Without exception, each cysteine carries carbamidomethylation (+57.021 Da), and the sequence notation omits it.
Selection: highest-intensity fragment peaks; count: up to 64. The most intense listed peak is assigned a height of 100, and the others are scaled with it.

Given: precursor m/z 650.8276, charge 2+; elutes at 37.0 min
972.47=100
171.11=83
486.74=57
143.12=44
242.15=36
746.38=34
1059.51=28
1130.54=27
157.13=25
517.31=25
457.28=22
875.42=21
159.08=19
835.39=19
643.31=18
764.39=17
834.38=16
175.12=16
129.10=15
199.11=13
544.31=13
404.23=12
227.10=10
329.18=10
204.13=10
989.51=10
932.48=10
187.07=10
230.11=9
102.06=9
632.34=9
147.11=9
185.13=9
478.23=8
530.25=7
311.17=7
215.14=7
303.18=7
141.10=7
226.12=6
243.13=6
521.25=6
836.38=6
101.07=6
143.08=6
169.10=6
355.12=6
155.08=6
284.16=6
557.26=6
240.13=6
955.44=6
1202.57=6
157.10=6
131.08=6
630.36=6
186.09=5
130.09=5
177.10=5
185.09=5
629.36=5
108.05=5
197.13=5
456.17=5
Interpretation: VAASPENDLTQR
ID confidence: 0.99
Also possible: nothing close
Modifications: none | Elemental formula: C53H89N17O21 | Calculated mass: 1299.6419 Da | Bonds covered: 10 of 11 | Protein match: Uncharacterized protein (D9Q98_010162, A0A9D4YWY1) | Position in protein: 185-196 | Neutral mass: 1299.641 Da | Residues whose order the peaks leave open: V1-A2
Assignments:
972.47=100 [y8]
171.11=83 [b2]
486.74=57 [y8²⁺]
143.12=44 [a2]
242.15=36 [b3]
746.38=34 [y6]
1059.51=28 [y9]
1130.54=27 [y10]
157.13=25 [none]
517.31=25 [y4]
457.28=22 [none]
875.42=21 [y7]
159.08=19 [internal AS]
835.39=19 [none]
643.31=18 [none]
764.39=17 [none]
834.38=16 [none]
175.12=16 [y1]
129.10=15 [none]
199.11=13 [internal PE-CO]
544.31=13 [none]
404.23=12 [y3]
227.10=10 [internal PE]
329.18=10 [b4]
204.13=10 [none]
989.51=10 [none]
932.48=10 [none]
187.07=10 [none]
230.11=9 [internal TQ]
102.06=9 [imm. E]
632.34=9 [y5]
147.11=9 [none]
185.13=9 [none]
478.23=8 [y8-NH3²⁺]
530.25=7 [y9²⁺]
311.17=7 [b4-H2O]
215.14=7 [internal LT]
303.18=7 [y2]
141.10=7 [none]
226.12=6 [none]
243.13=6 [none]
521.25=6 [y9-H2O²⁺]
836.38=6 [none]
101.07=6 [imm. Q]
143.08=6 [internal AA]
169.10=6 [none]
355.12=6 [none]
155.08=6 [none]
284.16=6 [none]
557.26=6 [y10-NH3²⁺]
240.13=6 [none]
955.44=6 [y8-NH3]
1202.57=6 [none]
157.10=6 [internal SP-CO]
131.08=6 [internal AS-CO]
630.36=6 [none]
186.09=5 [none]
130.09=5 [none]
177.10=5 [none]
185.09=5 [internal SP]
629.36=5 [none]
108.05=5 [none]
197.13=5 [internal LT-H2O]
456.17=5 [internal PEND]

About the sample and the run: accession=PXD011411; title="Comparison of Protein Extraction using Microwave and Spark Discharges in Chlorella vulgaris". Species sampled: Chlorella vulgaris. The sample: material: whole cells; treatment: spark discharge; extract: pellet; time: directly processed. The peptides come from proteins digested with trypsin. Peptides were fragmented with HCD and the spectra were recorded on Q Exactive.